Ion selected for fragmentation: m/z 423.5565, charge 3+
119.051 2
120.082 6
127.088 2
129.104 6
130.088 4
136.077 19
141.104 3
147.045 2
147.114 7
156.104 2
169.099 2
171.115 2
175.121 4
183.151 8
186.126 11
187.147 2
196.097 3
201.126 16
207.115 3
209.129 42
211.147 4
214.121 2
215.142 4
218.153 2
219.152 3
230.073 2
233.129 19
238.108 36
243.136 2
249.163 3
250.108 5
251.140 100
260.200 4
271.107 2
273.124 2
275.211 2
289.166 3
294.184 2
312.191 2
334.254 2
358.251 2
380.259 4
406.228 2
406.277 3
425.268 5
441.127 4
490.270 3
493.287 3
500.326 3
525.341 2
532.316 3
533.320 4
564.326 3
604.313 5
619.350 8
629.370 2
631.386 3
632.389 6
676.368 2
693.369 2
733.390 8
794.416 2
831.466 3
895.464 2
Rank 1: YPLTTEAAM(+15.99)KK - 0.90
Mods: oxidation on M9
Chemical formula: C56H93N13O18S
Calculated mass: 1267.6482 Da
Precursor error: -0.4 ppm
Matched intensity: 18%
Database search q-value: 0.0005
Protein: IP17216p (RpL23a, A1A6X4)
Position in protein: 192-202
Species: Drosophila melanogaster
Precursor neutral mass: 1267.648 Da
Ion assignments:
mz,ion
129.104,y1-H2O
130.088,y1-NH3
136.077,Imm-Y
147.114,y1
233.129,a2
275.211,y2
358.251,y3-CH4SO
493.287,y4
500.326,y5-CH4SO
564.326,y5
629.370,y6-CH4SO
693.369,y6
794.416,y7
831.466,y8-CH4SO
895.464,y8

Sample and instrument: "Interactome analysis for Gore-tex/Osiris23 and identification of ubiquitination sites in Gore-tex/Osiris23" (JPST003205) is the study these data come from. Sample organism: Drosophila melanogaster. S2 cells transfected with HA- or Flag-tagged Gox; RIPA lysis; immunoprecipitation with antibody magnetic beads; digestion; nanoLC C18 with LTQ-Orbitrap Velos Pro (CID, experiment 1) or Orbitrap Eclipse with Aurora column (HCD, experiments 2-3), data-dependent. Sample details: strain: Schneider 2 (S2) cells; material: cultured cells; medium: Sf-900II serum-free medium. Protease used: trypsin.